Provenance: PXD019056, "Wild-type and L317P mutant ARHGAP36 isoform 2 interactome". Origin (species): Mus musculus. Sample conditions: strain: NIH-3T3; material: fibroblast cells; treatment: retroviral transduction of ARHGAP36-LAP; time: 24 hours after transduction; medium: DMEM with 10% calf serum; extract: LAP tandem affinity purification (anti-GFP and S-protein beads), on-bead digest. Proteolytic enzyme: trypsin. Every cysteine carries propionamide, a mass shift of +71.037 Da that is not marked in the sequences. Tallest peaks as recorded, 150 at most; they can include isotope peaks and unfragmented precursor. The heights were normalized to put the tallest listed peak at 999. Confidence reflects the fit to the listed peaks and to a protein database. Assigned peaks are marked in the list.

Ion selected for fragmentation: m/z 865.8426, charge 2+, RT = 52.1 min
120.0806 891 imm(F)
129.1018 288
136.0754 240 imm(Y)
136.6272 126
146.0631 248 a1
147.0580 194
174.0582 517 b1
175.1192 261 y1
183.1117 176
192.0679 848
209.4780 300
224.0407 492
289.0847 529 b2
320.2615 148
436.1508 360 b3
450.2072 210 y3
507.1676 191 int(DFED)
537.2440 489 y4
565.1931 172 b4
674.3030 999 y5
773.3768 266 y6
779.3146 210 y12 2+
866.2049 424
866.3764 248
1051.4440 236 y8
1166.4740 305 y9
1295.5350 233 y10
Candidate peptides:
1) (+42.01)-MDFEDDYVHSTCR | high, 99%
Mods: acetylation on the N-terminus
Chemical formula: C72H103N19O27S2
Calculated mass: 1729.6712 Da
Error: -0.3 ppm
Matched intensity: 66%
Bond coverage: 10 of 12
Measured neutral mass: 1729.671 Da